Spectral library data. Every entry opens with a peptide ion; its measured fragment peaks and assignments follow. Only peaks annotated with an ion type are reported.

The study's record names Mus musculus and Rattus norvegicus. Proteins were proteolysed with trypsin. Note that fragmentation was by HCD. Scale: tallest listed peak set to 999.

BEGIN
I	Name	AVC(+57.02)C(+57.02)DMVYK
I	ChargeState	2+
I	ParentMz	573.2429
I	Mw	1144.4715
[129.102]=366 <y1-H2O>
[130.086]=150 <y1-NH3>
[133.043]=328 <immonium C(cam)>
[136.075]=159 <immonium Y>
[143.118]=999 <a2>
[147.113]=320 <y1>
[171.113]=246 <b2>
[310.175]=312 <y2>
[321.067]=75 <internal-C(+57.02)C(+57.02)>
[407.103]=91 <internal-C(+57.02)DM>
[409.243]=101 <y3>
[436.094]=220 <internal-C(+57.02)C(+57.02)D>
[479.677]=68 <y7-NH3++>
[488.189]=189 <y7++>
[506.170]=66 <internal-C(+57.02)DMV>
[540.283]=126 <y4>
[567.134]=186 <internal-C(+57.02)C(+57.02)DM>
[655.308]=125 <y5>
[815.339]=215 <y6>
[975.370]=503 <y7>
END
How sure: 99%

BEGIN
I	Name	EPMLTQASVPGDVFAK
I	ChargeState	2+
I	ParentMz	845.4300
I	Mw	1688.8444
[104.053]=125 <immonium M>
[120.081]=171 <immonium F>
[129.102]=168 <y1-H2O>
[147.113]=155 <y1>
[199.108]=85 <a2>
[218.149]=100 <y2>
[230.113]=72 <internal-TQ>
[270.108]=119 <internal-PGD>
[340.132]=726 <b3-H2O>
[358.144]=83 <b3>
[365.218]=143 <y3>
[453.214]=111 <b4-H2O>
[464.289]=102 <y4>
[471.226]=94 <b4>
[516.241]=118 <internal-PGDVF>
[554.263]=200 <b5-H2O>
[733.386]=999 <y7>
[753.356]=110 <b7-H2O>
[832.455]=108 <y8>
[919.493]=243 <y9>
[990.524]=244 <y10>
[1101.557]=139 <y11-NH3>
[1118.573]=90 <y11>
[1219.628]=188 <y12>
END
How sure: 99%